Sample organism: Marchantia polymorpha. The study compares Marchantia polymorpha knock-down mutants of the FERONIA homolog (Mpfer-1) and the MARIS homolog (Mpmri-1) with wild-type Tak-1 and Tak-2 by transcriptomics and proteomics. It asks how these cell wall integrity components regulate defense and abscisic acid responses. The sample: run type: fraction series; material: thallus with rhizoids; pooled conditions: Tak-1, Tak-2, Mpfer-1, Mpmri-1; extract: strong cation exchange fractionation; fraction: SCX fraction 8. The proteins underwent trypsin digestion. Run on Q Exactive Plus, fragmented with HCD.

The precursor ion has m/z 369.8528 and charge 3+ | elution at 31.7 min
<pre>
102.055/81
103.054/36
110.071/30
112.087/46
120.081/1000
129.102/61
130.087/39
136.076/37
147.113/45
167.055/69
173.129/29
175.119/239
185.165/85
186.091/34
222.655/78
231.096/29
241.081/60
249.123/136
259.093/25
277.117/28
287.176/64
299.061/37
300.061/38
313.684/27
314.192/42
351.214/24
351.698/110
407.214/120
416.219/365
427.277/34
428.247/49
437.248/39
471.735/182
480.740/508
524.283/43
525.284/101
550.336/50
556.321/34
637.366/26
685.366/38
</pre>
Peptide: FEEEELRR, 99%
Theoretical neutral mass: 1106.5356 Da | Precursor error: +0.8 ppm | Share of listed intensity explained: 78% | Backbone bonds with an ion: 6 of 7 | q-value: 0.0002
Fragment matches:
mz,ion
102.055,imm(E)
112.087,imm(R-NH3)
120.081,imm(F)
175.119,y1+
222.655,y3++
231.096,int EE-CO
241.081,int EE-H2O
249.123,a2+
259.093,int EE
277.117,b2+
287.176,y4++
314.192,y2-NH3+
351.698,y5++
407.214,y6-H2O++
416.219,y6++
427.277,y3-NH3+
471.735,y7-H2O++
480.740,y7++
556.321,y4-NH3+
685.366,y5-NH3+